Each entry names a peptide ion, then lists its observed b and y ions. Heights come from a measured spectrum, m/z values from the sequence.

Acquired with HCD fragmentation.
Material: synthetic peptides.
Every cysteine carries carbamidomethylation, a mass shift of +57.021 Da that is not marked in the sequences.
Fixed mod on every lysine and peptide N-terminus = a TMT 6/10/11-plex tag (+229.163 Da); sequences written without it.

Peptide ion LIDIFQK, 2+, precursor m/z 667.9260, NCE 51
	343.254/61.0 b(1)
	376.276/21.0 y(1)
	456.338/16.0 b(2)
	504.334/10.0 y(2)
	571.365/100.0 b(3)
	651.403/8.0 y(3)
	684.449/7.0 b(4)
	764.487/2.0 y(4)
	831.518/1.0 b(5)
	879.514/1.0 y(5)

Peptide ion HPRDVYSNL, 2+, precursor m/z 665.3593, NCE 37
	132.102/6.0 y(1)
	246.145/11.0 y(2)
	333.177/5.0 y(3)
	367.229/81.0 b(1)
	368.209/100.0 b(4)++
	417.743/17.0 b(5)++
	499.274/22.0 b(6)++
	542.790/15.0 b(7)++
	595.309/2.0 y(5)
	599.812/47.0 b(8)++
	735.410/11.0 b(4)
	963.489/70.0 y(8)
	997.542/7.0 b(6)
	1084.574/5.0 b(7)

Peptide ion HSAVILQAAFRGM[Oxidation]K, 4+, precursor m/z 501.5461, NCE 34
	184.118/1.0 b(1)++
	227.634/8.0 b(2)++
	263.153/25.0 b(3)++
	312.687/37.0 b(4)++
	318.851/1.0 y(6)+++
	367.229/8.0 b(1)
	368.720/3.0 y(4)++
	369.229/16.0 b(5)++
	376.276/10.0 y(1)
	425.771/3.0 b(6)++
	442.255/9.0 y(5)++
	454.261/8.0 b(2)
	477.773/26.0 y(6)++
	489.800/2.0 b(7)++
	513.292/69.0 y(7)++
	523.311/2.0 y(2)
	525.298/57.0 b(3)
	546.318/10.0 y(13)+++
	577.321/95.0 y(8)++
	580.333/3.0 y(3)
	624.367/100.0 b(4)
	633.863/60.0 y(9)++
	634.372/33.0 b(10)++
	690.405/16.0 y(10)++
	736.434/1.0 y(4)
	737.451/36.0 b(5)
	739.939/3.0 y(11)++
	850.535/5.0 b(6)

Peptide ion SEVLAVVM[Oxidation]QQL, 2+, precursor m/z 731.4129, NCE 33
	132.102/3.0 y(1)
	260.160/9.0 y(2)
	317.202/1.0 b(1)
	388.219/6.0 y(3)
	446.245/8.0 b(2)
	535.254/8.0 y(4)
	545.313/19.0 b(3)
	658.397/33.0 b(4)
	729.434/90.0 b(5)
	828.503/100.0 b(6)
	927.571/63.0 b(7)
	1074.607/19.0 b(8)
	1202.665/4.0 b(9)

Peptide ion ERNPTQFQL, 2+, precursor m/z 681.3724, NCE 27
	260.160/7.0 y(2)
	359.213/5.0 b(1)
	407.229/7.0 y(3)
	478.262/15.0 b(6)++
	515.314/7.0 b(2)
	535.287/2.0 y(4)
	551.796/19.0 b(7)++
	615.825/100.0 b(8)++
	629.357/15.0 b(3)
	733.388/10.0 y(6)
	827.457/4.0 b(5)
	955.516/8.0 b(6)
	1003.532/4.0 y(8)
	1102.584/9.0 b(7)

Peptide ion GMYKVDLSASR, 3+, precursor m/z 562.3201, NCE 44
	175.119/55.0 y(1)
	262.151/7.0 y(2)
	287.192/20.0 b(1)
	333.188/7.0 y(3)
	418.232/23.0 b(2)
	420.220/13.0 y(4)
	469.780/29.0 b(4)++
	519.315/6.0 b(5)++
	533.304/92.0 y(5)
	552.832/3.0 y(8)++
	576.828/100.0 b(6)++
	581.295/12.0 b(3)
	633.370/14.0 b(7)++
	634.364/7.0 y(9)++
	648.331/12.0 y(6)
	676.886/12.0 b(8)++
	712.405/2.0 b(9)++
	747.400/11.0 y(7)
	755.921/10.0 b(10)++

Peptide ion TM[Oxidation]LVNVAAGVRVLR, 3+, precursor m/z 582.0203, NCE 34
	175.119/100.0 y(1)
	288.203/5.0 y(2)
	321.724/3.0 y(5)++
	331.218/16.0 b(1)
	350.235/5.0 y(6)++
	385.753/9.0 y(7)++
	387.271/10.0 y(3)
	421.272/8.0 y(8)++
	470.806/8.0 y(9)++
	478.253/17.0 b(2)
	527.828/11.0 y(10)++
	543.373/4.0 y(4)
	577.362/74.0 y(11)++
	591.337/31.0 b(3)
	633.904/15.0 y(12)++
	679.395/6.0 b(11)++
	690.406/15.0 b(4)
	699.462/7.0 y(6)
	707.422/6.0 y(13)++
	728.929/8.0 b(12)++
	770.500/10.0 y(7)
	785.471/19.0 b(13)++
	804.449/25.0 b(5)
	841.537/8.0 y(8)
	903.517/5.0 b(6)
	1054.648/3.0 y(10)

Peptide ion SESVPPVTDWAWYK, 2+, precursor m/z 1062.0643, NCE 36
	317.202/11.0 b(1)
	376.276/29.0 y(1)
	446.245/28.0 b(2)
	533.277/100.0 b(3)
	539.339/32.0 y(2)
	632.345/96.0 b(4)
	697.869/1.0 y(9)++
	725.418/33.0 y(3)
	729.398/7.0 b(5)
	746.395/32.0 y(10)++
	796.456/18.0 y(4)
	925.519/5.0 b(7)
	982.535/28.0 y(5)
	1026.567/2.0 b(8)
	1097.562/7.0 y(6)
	1141.594/9.0 b(9)
	1198.609/11.0 y(7)
	1297.678/3.0 y(8)
	1327.673/3.0 b(10)
	1394.731/10.0 y(9)
	1398.710/3.0 b(11)
	1491.783/45.0 y(10)
	1590.852/1.0 y(11)

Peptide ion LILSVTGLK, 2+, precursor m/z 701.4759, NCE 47
	343.254/100.0 b(1)
	376.276/41.0 y(1)
	456.338/44.0 b(2)
	489.360/7.0 y(2)
	546.381/17.0 y(3)
	569.422/22.0 b(3)
	647.429/19.0 y(4)
	656.454/22.0 b(4)
	746.497/7.0 y(5)
	755.523/6.0 b(5)
	833.529/7.0 y(6)
	856.570/7.0 b(6)